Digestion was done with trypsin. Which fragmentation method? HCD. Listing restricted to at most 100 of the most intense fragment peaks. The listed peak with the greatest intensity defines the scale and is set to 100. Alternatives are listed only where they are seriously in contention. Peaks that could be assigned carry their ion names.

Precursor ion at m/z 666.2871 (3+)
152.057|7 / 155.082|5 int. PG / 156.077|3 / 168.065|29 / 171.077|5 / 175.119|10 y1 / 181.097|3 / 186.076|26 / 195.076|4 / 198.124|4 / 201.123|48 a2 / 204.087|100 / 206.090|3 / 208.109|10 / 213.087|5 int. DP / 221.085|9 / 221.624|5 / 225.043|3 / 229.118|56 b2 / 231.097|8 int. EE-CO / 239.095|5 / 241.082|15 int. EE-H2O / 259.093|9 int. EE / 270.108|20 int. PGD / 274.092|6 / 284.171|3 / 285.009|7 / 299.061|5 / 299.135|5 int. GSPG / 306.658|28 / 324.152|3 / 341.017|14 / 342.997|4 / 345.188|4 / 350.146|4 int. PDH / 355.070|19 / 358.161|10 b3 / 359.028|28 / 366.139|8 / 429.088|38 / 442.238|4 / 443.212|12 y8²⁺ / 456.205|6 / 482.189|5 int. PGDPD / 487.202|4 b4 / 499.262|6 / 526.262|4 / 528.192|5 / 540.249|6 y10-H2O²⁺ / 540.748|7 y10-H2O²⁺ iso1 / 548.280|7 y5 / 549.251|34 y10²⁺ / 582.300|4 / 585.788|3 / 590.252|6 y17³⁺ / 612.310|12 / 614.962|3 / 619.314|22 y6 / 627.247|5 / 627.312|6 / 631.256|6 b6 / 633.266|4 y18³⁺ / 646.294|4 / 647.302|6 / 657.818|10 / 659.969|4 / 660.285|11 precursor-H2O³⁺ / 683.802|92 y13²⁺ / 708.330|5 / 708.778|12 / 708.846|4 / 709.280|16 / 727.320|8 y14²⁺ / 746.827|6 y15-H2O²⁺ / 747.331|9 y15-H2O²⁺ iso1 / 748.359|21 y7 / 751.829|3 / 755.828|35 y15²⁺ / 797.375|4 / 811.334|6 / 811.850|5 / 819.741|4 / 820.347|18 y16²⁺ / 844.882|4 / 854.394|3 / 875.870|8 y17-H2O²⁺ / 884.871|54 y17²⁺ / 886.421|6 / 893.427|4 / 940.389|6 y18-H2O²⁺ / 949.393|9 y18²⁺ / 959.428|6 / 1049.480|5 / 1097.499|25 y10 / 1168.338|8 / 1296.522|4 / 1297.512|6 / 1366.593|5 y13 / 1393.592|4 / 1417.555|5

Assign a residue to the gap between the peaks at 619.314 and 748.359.
The separation is 129.045, consistent with glutamate (E) at residue mass 129.043.

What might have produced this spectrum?
1. VEEEGSPGDPDHEASTQGR | 99%